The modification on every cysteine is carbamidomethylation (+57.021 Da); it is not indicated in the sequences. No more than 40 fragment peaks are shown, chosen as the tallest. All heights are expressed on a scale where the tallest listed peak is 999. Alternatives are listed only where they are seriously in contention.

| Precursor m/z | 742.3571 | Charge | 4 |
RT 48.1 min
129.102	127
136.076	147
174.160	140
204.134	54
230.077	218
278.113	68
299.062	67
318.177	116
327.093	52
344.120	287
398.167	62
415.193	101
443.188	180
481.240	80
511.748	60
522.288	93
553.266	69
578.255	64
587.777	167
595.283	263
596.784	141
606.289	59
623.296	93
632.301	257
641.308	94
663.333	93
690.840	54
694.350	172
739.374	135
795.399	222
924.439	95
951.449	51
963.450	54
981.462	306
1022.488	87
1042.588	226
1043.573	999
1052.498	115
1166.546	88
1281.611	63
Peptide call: TTTIHNAPDATSAVVGTYNAGETVNYNGK [near certain, 99%]
Elemental formula: C126H196N36O47
Calculated monoisotopic mass: 2965.4054 Da
Mass error: -2.0 ppm
Matched intensity: 52%
Bond coverage: 15 of 28
Measured neutral mass: 2965.399 Da
Explained peaks:
129.102	127 <y1-18>
136.076	147 <immonium Y>
174.160	140 <unknown>
204.134	54 <y2>
230.077	218 <unknown>
278.113	68 <YN internal>
299.062	67 <unknown>
318.177	116 <y3>
327.093	52 <unknown>
344.120	287 <unknown>
398.167	62 <NAPD internal>
415.193	101 <unknown>
443.188	180 <unknown>
481.240	80 <y4>
511.748	60 <b10(2+)>
522.288	93 <unknown>
553.266	69 <b11-18(2+)>
578.255	64 <y5-17>
587.777	167 <unknown>
595.283	263 <y5>
596.784	141 <b12-18(2+)>
606.289	59 <unknown>
623.296	93 <unknown>
632.301	257 <b13-18(2+)>
641.308	94 <b13(2+)>
663.333	93 <unknown>
690.840	54 <b14(2+)>
694.350	172 <y6>
739.374	135 <b7>
795.399	222 <y7>
924.439	95 <y8>
951.449	51 <b9>
963.450	54 <y9-18>
981.462	306 <y9>
1022.488	87 <b10>
1042.588	226 <unknown>
1043.573	999 <unknown>
1052.498	115 <y10>
1166.546	88 <y11>
1281.611	63 <b13>

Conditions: Protease for the digest: trypsin. The measurements were made on Q Exactive HF.